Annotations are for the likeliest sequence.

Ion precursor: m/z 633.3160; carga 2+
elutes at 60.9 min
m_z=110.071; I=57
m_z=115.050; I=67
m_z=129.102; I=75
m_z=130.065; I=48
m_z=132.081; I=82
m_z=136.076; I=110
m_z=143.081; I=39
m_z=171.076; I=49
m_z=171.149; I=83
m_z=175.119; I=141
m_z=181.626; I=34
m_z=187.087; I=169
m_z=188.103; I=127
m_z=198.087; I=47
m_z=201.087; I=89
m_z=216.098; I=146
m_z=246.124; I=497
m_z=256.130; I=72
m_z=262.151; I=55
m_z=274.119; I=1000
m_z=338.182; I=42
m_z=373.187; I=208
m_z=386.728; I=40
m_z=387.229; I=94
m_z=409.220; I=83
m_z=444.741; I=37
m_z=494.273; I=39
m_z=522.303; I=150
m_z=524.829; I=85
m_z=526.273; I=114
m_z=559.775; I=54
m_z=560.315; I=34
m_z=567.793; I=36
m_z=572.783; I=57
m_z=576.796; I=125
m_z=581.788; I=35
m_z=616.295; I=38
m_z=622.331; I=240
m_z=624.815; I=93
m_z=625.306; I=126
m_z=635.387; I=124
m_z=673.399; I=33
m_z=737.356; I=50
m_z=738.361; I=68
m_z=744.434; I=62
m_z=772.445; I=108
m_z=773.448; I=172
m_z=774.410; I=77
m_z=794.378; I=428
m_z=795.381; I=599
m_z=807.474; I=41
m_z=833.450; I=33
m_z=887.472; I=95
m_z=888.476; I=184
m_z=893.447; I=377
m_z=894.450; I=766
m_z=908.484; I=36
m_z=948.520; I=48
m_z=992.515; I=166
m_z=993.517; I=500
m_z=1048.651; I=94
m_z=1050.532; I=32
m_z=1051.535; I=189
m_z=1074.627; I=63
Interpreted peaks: y4 (522.303), b2 (216.098), y1 (175.119), a2 (188.103), y5 (635.387), imm(Y) (136.076), y6 (772.445), y7 (887.472), y3 (409.220), imm(H) (110.071), y2 (262.151), b2-H2O (198.087), y6^2+ (386.728), y8 (1050.532)
Candidate peptides:
- NTYDHLLFSR	0.99
Modified residues: none; Elemental formula: C57H84N16O17; Precursor mass error: -2.0 ppm; Cleavages seen: 8 of 9; Observed mass: 1264.617 Da; Stretches of unproven order: N1-T2

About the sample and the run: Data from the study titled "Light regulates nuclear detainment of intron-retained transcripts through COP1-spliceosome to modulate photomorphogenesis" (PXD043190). Sample: Arabidopsis thaliana. Immunoprecipitation of tagged DCS proteins, on-bead Lys-C/trypsin digestion, StageTip cleanup; Easy-nLC 1200 with a 35 cm C18 column, 75 min gradient; Orbitrap Eclipse DDA with HCD fragmentation and ion-trap MS2. Sample details: genotype: DCS3 overexpression (HA tag); treatment: immunoprecipitation bait DCS3 (HA tag). The digesting enzyme was trypsin. For these spectra the fragmentation method was HCD.